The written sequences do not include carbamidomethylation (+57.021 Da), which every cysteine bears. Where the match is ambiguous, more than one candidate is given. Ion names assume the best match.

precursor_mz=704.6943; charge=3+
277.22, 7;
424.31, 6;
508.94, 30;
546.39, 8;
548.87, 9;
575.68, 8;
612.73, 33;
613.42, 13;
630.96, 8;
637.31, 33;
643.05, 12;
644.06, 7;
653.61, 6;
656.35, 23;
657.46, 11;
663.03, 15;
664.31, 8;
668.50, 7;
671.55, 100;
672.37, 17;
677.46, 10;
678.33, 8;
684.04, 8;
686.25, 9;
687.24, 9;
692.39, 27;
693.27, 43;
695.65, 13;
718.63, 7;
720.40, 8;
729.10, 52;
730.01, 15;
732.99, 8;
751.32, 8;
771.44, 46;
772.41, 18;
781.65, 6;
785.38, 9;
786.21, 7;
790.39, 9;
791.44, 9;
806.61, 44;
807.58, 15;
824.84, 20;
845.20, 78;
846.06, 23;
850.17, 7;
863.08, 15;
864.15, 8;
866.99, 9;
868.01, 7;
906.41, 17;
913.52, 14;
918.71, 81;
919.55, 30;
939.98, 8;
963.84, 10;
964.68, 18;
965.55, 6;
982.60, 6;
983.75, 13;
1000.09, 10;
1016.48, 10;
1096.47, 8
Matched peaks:
546.39	y5
677.46	y6 +M
790.39	y7 +L
1016.48	y9 +PE
508.94	y9²⁺
671.55	y12²⁺ +PNN
729.10	y13²⁺ +D
785.38	y14²⁺ +L
656.35	b6
771.44	b7 +D
982.60	b9 +PN
1096.47	b10 +N
548.87	b10²⁺
718.63	b13²⁺ +PEL
939.98	b17²⁺
983.75	b18²⁺ +S
657.46	b6 isotope
772.41	b7 isotope
Interpretation: VDLSQLDPNNPELMLQASK (prob. 0.99)
Modifications: none
Precursor mass error: +2.0 ppm
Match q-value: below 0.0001
Observed mass: 2111.061 Da
Stretches of unproven order: V1-Q5, P8-N9, P11-E12, L15-A17

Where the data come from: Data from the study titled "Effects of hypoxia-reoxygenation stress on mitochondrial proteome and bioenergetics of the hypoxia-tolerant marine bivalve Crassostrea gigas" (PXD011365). The origin of the sample is Magallana gigas. Sample conditions: material: gill mitochondria; extract: phosphoprotein-enriched mitochondrial proteins. Digestion protease: trypsin. MS2 resolution: low (0.5 m/z tolerance).